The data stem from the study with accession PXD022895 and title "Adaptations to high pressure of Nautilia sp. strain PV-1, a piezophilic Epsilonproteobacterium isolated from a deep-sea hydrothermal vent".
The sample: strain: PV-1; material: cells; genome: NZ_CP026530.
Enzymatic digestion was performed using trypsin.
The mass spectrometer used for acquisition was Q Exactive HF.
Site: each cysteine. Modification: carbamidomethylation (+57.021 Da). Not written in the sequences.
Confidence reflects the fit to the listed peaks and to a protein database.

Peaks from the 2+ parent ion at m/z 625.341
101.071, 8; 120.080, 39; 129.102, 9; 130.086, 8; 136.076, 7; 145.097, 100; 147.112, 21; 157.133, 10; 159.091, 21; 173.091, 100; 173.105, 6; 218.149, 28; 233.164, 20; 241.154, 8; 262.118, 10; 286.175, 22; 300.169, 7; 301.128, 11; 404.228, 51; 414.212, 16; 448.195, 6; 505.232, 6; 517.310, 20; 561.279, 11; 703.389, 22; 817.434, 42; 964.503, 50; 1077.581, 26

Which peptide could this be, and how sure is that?
TALFNWLWAK [0.99]

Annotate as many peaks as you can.
173.091 -> b2+; 145.097 -> a2+; 404.228 -> y3+; 964.503 -> y7+; 817.434 -> y6+; 120.080 -> F immonium; 218.149 -> y2+; 1077.581 -> y8+; 286.175 -> b3+; 703.389 -> y5+; 147.112 -> y1+; 159.091 -> W immonium; 517.310 -> y4+; 414.212 -> int(NWL); 301.128 -> int(NW); 561.279 -> int(LFNW); 262.118 -> int(FN); 129.102 -> y1-H2O+; 130.086 -> y1-NH3+; 300.169 -> int(WL); 448.195 -> int(FNW)